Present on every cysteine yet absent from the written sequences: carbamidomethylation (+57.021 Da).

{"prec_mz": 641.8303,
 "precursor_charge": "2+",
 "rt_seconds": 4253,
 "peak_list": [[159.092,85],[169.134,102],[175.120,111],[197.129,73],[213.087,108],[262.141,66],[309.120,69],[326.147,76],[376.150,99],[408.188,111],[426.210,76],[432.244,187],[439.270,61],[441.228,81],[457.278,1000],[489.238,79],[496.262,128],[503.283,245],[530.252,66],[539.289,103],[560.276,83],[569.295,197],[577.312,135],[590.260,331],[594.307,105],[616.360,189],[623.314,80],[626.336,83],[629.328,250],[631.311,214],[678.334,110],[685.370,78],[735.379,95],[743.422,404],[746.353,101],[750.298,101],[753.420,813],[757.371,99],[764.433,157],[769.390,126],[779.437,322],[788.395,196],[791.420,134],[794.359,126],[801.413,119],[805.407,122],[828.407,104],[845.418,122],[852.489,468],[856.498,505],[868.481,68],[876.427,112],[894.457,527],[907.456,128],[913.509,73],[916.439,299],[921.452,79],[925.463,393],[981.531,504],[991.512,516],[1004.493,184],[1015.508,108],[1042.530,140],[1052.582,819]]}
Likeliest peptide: ETAEVIAHWAR (confidence 0.99)
Mods: none
Calculated monoisotopic mass: 1281.6466 Da
Error: -0.4 ppm
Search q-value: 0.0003
Protein match: RNA pseudouridine synthase domain containing protein (BN1205_108140, B9QMH6)
Location: 2429-2439
Neutral mass: 1281.646 Da
Order not fixed by the main ion series: I6-A7, W9-A10
Identified fragments: y(1) +R = 175.120, y(3) +WA = 432.244, y(4) +H = 569.295, y(6) +IA = 753.420, y(7) +V = 852.489, y(8) +E = 981.531, y(9) +A = 1052.582, y(10)^2+ +T = 577.312, b(5) = 530.252, y(5)-NH3 = 623.314, b(2)-H2O = 213.087, Imm-W = 159.092

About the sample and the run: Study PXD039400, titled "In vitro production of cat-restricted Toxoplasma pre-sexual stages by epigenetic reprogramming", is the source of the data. The study's record names Homo sapiens and Toxoplasma gondii RH. Experimental condition: strain: RH AP2XII-1 mAID / AP2XI-2 mAID; material: infected human foreskin fibroblast cells; genotype: AP2XII-1 and AP2XI-2 conditional double knockdown (auxin-inducible degron); treatment: indole-3-acetic acid (AP2 depletion); time: 48 h; medium: DMEM with 10% fetal bovine serum. Digestion enzyme: trypsin. What were the spectra measured on? Q Exactive HF.